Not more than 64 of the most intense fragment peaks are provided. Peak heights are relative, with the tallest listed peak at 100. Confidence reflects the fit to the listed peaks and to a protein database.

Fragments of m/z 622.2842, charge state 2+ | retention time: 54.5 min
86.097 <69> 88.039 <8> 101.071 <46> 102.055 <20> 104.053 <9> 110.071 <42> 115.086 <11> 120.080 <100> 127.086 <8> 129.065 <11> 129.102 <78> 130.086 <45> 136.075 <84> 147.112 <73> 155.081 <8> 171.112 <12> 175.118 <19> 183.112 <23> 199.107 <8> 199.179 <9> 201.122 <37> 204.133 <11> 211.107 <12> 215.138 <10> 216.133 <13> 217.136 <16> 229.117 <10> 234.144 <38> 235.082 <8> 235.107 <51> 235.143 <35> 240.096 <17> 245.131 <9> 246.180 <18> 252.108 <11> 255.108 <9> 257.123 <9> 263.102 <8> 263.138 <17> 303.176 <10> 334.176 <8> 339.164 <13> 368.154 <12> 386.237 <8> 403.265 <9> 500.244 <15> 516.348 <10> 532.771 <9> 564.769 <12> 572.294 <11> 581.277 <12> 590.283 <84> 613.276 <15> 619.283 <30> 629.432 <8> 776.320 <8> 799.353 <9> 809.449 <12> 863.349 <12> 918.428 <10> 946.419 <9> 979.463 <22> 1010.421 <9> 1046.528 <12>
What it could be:
#1 DRLDM(+15.99)ESFSK: confident, 99%
Chemical formula: C51H82N14O20S | Theoretical neutral mass: 1242.5551 Da | Matched intensity: 46% | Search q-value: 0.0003 | Protein's organism: Sparus aurata | Observed mass: 1242.554 Da | Order not shown by the fragments: R2-D4, M5-E6
Peak assignments:
86.097 <69>(imm. L/I) 88.039 <8>(a1) 101.071 <46>(none) 102.055 <20>(imm. E) 104.053 <9>(imm. M) 110.071 <42>(none) 115.086 <11>(none) 120.080 <100>(imm. F) 127.086 <8>(none) 129.065 <11>(none) 129.102 <78>(y1-H2O) 130.086 <45>(y1-NH3) 136.075 <84>(none) 147.112 <73>(y1) 155.081 <8>(none) 171.112 <12>(none) 175.118 <19>(none) 183.112 <23>(none) 199.107 <8>(none) 199.179 <9>(none) 201.122 <37>(none) 204.133 <11>(none) 211.107 <12>(none) 215.138 <10>(none) 216.133 <13>(y2-H2O) 217.136 <16>(none) 229.117 <10>(none) 234.144 <38>(y2) 235.082 <8>(none) 235.107 <51>(none) 235.143 <35>(none) 240.096 <17>(none) 245.131 <9>(none) 246.180 <18>(none) 252.108 <11>(none) 255.108 <9>(b2-NH3) 257.123 <9>(none) 263.102 <8>(none) 263.138 <17>(none) 303.176 <10>(none) 334.176 <8>(none) 339.164 <13>(none) 368.154 <12>(none) 386.237 <8>(none) 403.265 <9>(none) 500.244 <15>(b4) 516.348 <10>(none) 532.771 <9>(y9-CH4SO^2) 564.769 <12>(y9^2) 572.294 <11>(none) 581.277 <12>(none) 590.283 <84>(p-CH4SO^2) 613.276 <15>(p-H2O^2) 619.283 <30>(none) 629.432 <8>(none) 776.320 <8>(b6) 799.353 <9>(b7-CH4SO) 809.449 <12>(none) 863.349 <12>(b7) 918.428 <10>(none) 946.419 <9>(b8-CH4SO) 979.463 <22>(none) 1010.421 <9>(b8) 1046.528 <12>(none)

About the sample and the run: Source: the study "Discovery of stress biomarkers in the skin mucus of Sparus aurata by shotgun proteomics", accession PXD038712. Organism of origin: Sparus aurata. Conditions of this sample: material: skin mucus; treatment: hypoxia. Digested with trypsin. Measurements were performed with Q Exactive as the instrument.